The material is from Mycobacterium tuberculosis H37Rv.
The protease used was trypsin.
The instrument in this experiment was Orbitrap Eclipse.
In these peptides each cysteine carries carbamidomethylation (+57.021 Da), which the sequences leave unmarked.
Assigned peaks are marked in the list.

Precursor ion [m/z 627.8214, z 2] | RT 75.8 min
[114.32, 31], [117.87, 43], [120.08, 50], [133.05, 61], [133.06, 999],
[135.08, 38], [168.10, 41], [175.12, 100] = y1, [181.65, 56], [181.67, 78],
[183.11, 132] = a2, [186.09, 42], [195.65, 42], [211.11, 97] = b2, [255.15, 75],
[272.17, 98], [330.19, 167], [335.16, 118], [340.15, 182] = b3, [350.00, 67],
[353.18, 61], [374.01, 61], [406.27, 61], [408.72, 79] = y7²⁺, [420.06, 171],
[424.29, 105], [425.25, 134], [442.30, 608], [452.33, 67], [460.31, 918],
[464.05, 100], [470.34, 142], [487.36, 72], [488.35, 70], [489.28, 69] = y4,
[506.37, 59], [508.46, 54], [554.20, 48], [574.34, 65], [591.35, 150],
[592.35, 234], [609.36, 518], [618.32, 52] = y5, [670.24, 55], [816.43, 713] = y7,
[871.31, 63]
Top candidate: (pyro)-QVEVPTEVSQR (almost certain)
Molecular formula: C53H87N15O20 | Theoretical neutral mass: 1253.6252 Da | Mass error: +2.4 ppm | Share of listed intensity explained: 20% | Source protein: Possible exported protein (Rv0633c, P96923) | Taxon: Mycobacterium tuberculosis | Measured neutral mass: 1253.628 Da | Stretches of unproven order: Q1-V2, P5-T6, V8-Q10